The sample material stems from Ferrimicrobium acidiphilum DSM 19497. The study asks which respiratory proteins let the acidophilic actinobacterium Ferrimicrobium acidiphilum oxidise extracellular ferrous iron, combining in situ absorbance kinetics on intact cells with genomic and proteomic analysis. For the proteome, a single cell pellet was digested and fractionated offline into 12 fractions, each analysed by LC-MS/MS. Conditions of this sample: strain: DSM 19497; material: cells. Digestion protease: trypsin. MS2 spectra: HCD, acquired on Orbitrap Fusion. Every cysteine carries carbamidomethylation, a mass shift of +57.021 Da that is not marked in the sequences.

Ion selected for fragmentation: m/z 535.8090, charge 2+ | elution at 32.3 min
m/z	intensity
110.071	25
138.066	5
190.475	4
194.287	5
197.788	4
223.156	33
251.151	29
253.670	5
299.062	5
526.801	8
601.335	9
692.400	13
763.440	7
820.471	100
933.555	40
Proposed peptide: HLGASFIVAR [highly likely]
Modified residues: none
Mass error: +0.2 ppm
Explained intensity: 87%
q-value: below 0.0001
Source protein: Acrylyl-CoA reductase AcuI (acuI, A0A0D8FSF4)
Residues: 193-202
Neutral mass: 1069.603 Da
Stretches of unproven order: S5-R10
Annotated peaks: y8 at 820.471 | y9 at 933.555 | a2 at 223.156 | b2 at 251.151 | immonium H at 110.071 | y6 at 692.400 | precursor-H2O++ at 526.801 | y7 at 763.440